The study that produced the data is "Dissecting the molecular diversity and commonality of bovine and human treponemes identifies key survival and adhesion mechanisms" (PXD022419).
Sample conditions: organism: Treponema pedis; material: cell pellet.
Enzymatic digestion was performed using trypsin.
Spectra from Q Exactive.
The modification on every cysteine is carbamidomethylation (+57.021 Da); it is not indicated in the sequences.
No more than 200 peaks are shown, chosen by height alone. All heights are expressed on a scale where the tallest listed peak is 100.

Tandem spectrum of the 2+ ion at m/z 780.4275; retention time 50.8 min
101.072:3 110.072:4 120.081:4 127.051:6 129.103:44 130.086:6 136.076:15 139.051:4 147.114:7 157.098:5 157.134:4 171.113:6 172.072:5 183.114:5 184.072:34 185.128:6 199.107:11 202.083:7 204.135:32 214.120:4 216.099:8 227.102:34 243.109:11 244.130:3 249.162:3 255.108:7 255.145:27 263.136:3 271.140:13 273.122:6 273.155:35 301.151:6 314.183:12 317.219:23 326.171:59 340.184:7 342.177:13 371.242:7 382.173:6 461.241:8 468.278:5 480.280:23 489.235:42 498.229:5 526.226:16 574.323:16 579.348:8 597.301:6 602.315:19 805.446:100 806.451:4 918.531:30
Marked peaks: 127.051 [b2-H2O] | 129.103 [y1-H2O] | 130.086 [y1-NH3] | 136.076 [Y immonium] | 147.114 [y1] | 157.098 [int GV] | 171.113 [int VA] | 172.072 [int GN] | 184.072 [b3-H2O] | 199.107 [int PE-CO] | 202.083 [b3] | 204.135 [y2] | 214.120 [int NV] | 227.102 [int PE] | 243.109 [int AGN] | 244.130 [int SGV] | 271.140 [int GNV] | 273.155 [a4] | 301.151 [b4] | 317.219 [y3] | 326.171 [int PEV] | 340.184 [int IPE] | 342.177 [int VAGN] | 480.280 [y4] | 489.235 [int PEVY] | 526.226 [b7-NH3] | 579.348 [y5] | 602.315 [int PEVYI] | 805.446 [y7] | 806.451 [y7 isotope] | 918.531 [y8]
Ranked matches:
1) GSGVAGNVIPEVYIGK 0.99
Monoisotopic mass: 1558.8355 Da; Mass error: +3.2 ppm; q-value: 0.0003